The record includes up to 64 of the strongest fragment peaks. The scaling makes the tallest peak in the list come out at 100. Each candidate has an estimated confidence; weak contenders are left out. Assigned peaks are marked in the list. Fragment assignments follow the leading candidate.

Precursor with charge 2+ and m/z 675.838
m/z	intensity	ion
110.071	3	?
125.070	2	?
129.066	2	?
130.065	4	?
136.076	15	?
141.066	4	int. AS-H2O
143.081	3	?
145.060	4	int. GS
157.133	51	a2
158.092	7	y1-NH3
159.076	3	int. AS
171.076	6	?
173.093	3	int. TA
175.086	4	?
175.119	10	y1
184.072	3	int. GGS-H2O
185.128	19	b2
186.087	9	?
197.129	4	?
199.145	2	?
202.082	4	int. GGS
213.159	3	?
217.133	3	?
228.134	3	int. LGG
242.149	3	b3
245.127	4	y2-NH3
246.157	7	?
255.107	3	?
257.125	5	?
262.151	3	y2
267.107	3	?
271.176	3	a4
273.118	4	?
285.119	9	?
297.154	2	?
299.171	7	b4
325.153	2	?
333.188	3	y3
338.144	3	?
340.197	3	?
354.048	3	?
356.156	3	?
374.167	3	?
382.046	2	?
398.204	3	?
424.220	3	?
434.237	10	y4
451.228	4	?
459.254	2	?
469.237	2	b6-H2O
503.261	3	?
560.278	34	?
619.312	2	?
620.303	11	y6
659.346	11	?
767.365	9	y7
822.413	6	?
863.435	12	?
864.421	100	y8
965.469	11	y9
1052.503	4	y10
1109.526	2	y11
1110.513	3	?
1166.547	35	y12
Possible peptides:
  ALGGSTPFGQ(deam)TASR (confidence 95%)
PTMs: deamidation on Q10 | Chemical formula: C57H91N17O21 | Theoretical neutral mass: 1349.6575 Da | Bonds covered: 11 of 13 | From protein: Phycobilisome rod linker polypeptide (Synpcc7942_1050, Q31PD9) | Protein positions: 223-236 | Organism: Synechococcus elongatus | Measured neutral mass: 1349.661 Da | Residues whose order the peaks leave open: A1-L2, G9-Q10

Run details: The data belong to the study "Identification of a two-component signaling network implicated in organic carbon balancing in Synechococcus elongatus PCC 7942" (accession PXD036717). Source organism: Synechococcus elongatus PCC 7942 = FACHB-805. Experimental condition: strain: PCC 7942; material: cells; genotype: sucrose export strain (CscB-SPS); extract: streptavidin-enriched biotinylated proteins; comparison: RpaA-APEX2 bait versus parent strain without fusion. enzyme=trypsin. Instrument for these spectra: Q Exactive. The peak lists were processed by MaxQuant, which moves fragments of known charge to their 1+ m/z.